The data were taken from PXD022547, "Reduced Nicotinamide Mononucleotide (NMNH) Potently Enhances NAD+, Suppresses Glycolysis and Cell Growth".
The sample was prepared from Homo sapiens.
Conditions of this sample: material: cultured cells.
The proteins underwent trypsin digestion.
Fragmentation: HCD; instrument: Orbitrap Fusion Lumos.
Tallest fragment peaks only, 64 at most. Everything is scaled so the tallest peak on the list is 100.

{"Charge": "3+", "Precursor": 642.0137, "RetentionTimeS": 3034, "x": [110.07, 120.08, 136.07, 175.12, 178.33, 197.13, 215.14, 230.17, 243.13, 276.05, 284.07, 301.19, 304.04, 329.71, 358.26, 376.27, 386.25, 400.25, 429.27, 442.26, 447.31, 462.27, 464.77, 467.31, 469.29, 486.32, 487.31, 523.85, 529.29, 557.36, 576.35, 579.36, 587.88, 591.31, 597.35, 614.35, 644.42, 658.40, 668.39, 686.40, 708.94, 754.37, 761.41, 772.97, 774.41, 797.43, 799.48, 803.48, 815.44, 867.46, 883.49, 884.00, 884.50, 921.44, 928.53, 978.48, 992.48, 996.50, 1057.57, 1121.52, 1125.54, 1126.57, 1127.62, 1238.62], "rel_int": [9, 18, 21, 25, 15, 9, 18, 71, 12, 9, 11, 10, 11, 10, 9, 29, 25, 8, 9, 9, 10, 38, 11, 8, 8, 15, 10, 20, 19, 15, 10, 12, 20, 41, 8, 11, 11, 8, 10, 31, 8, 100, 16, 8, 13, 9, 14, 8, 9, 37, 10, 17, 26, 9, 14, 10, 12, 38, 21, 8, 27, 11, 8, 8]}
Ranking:
1. K[+229.1629]QAELEEIYESSIR	good, 95%
Mods: a TMT 6/10/11-plex tag on K1
Molecular formula: C81[13C]4H139N20[15N]O29
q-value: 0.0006
Organism: Homo sapiens
Peak annotations: [(754.37, "y_6"), (230.17, "cleaved tag"), (591.31, "y_5"), (462.27, "y_4"), (996.50, "y_8"), (867.46, "y_7"), (686.40, "b_4"), (1125.54, "y_9"), (175.12, "y_1"), (1057.57, "b_7"), (136.07, "imm. Y"), (529.29, "b_7(2+)"), (215.14, "internal-EL-CO"), (557.36, "b_3"), (486.32, "b_2"), (928.53, "b_6"), (799.48, "b_5"), (243.13, "internal-EL"), (464.77, "b_6(2+)"), (668.39, "b_4-H2O"), (978.48, "y_8-H2O"), (1238.62, "y_10"), (658.40, "a_4"), (400.25, "b_5(2+)"), (469.29, "b_2-NH3")]